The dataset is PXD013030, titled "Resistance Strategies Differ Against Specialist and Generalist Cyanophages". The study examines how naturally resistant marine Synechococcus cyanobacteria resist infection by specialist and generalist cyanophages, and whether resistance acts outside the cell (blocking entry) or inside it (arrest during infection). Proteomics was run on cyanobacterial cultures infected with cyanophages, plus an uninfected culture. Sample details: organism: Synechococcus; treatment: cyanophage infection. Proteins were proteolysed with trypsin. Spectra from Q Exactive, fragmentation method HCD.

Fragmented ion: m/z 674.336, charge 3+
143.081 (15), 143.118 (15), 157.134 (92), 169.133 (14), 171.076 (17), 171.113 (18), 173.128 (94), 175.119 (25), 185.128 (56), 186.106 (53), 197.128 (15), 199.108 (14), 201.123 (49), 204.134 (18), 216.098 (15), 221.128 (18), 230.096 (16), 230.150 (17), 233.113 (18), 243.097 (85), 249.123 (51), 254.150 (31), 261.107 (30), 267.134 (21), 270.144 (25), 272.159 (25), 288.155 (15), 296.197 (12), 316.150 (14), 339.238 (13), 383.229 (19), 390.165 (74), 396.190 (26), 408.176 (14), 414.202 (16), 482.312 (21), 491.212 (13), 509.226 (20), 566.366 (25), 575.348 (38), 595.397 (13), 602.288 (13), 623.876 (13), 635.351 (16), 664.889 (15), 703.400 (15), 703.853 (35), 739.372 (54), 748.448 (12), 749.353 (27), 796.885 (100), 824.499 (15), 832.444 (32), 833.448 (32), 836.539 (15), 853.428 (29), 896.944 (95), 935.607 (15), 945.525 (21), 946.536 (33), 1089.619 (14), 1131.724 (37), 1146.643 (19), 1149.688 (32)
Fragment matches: y1 at 175.119; y5 at 602.288; y6 at 749.353; b1 at 171.113; a1 at 143.118
Peptide call: [Carbamidomethyl]-LYGTLTPDPGSIFENSPR (long shot, 35%)
Precursor neutral mass: 2019.986 Da